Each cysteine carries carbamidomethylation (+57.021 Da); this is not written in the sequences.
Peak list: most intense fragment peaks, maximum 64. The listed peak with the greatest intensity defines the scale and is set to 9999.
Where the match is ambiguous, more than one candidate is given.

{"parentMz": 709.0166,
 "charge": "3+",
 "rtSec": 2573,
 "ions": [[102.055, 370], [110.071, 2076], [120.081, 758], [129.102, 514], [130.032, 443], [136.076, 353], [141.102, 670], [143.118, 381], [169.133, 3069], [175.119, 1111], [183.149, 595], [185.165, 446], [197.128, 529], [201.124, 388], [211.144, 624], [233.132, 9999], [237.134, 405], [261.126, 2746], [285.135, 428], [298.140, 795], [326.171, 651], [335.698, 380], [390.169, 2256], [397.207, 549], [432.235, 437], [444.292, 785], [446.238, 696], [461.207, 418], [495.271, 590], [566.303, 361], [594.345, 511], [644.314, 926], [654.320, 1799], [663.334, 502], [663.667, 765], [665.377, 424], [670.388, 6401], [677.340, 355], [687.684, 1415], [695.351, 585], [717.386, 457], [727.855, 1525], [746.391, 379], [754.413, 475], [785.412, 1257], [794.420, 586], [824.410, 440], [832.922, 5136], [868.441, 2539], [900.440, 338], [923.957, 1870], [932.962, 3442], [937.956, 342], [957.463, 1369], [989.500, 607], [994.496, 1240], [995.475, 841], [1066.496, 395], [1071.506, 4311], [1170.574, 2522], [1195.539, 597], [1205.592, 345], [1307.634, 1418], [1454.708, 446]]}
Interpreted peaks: 175.119 is y1 +R | 444.292 is y4 +AVV | 670.388 is y6 +PE | 335.698 is y6(2+) | 785.412 is y7 +D | 900.440 is y8 +D | 957.463 is y9 +G | 1071.506 is y10 +N | 1170.574 is y11 +V | 1307.634 is y12 +H | 654.320 is y12(2+) | 1454.708 is y13 +F | 727.855 is y13(2+) | 832.922 is y15(2+) +PI | 868.441 is y16(2+) +A | 932.962 is y17(2+) +E | 989.500 is y18(2+) +I | 261.126 is b2 +M[Oxidation]I | 390.169 is b3 +E | 461.207 is b4 +A | 824.410 is y15-NH3(2+) | 923.957 is y17-H2O(2+) | 197.128 is b2-CH4SO | 326.171 is b3-CH4SO | 397.207 is b4-CH4SO | 754.413 is b7-CH4SO | 233.132 is a2 | 687.684 is parent-CH4SO(3+) | 183.149 is int PI-CO | 211.144 is int PI | 237.134 is int HV | 285.135 is int FH | 298.140 is int EAP | 495.271 is int PIFH | 102.055 is imm E | 110.071 is imm H | 120.081 is imm F
Possible peptides:
- M[Oxidation]IEAPIFHVNGDDPEAVVR	0.99
Chemical formula: C93H145N25O30S
Monoisotopic mass: 2124.0310 Da
Precursor mass error: -1.4 ppm
Share of listed intensity explained: 79%
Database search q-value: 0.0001

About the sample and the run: Proteins were cut into peptides with trypsin. Note that the data were acquired on Orbitrap Exploris 480 with HCD fragmentation.